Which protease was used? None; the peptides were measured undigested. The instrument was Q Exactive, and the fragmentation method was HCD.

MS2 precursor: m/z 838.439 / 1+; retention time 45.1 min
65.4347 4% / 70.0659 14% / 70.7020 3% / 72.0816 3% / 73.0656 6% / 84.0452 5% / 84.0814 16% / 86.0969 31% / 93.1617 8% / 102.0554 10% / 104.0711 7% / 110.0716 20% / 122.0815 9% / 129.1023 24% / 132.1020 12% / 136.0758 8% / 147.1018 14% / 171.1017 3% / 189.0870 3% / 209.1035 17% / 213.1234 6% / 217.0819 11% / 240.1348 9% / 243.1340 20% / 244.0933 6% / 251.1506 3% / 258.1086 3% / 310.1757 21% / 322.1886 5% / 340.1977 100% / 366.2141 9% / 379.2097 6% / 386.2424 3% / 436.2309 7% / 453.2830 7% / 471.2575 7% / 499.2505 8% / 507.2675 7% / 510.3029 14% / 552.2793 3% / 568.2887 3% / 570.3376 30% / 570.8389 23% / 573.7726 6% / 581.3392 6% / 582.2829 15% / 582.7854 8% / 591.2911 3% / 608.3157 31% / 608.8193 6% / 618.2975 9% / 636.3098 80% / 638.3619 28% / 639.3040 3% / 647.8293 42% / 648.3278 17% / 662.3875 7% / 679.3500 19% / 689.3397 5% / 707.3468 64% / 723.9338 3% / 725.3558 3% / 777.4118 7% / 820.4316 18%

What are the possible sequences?
AEGAGLHAL
Probability: 0.99
Not ruled out: none found

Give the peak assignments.
immonium E-H2O 84.0452 | immonium L/I 86.0969 | immonium E 102.0554 | immonium H 110.0716 | y1 132.1020 | internal-HA 209.1035 | internal-LH 251.1506 | b3 258.1086 | y3-H2O 322.1886 | y3 340.1977 | internal-AGLH 379.2097 | y4 453.2830 | a6 471.2575 | b6 499.2505 | y5 510.3029 | y6 581.3392 | a7 608.3157 | b7-H2O 618.2975 | b7 636.3098 | y7 638.3619 | a8 679.3500 | b8-H2O 689.3397 | b8 707.3468 | precursor-H2O 820.4316

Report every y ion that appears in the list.
y1, y3, y4, y5, y6 and y7.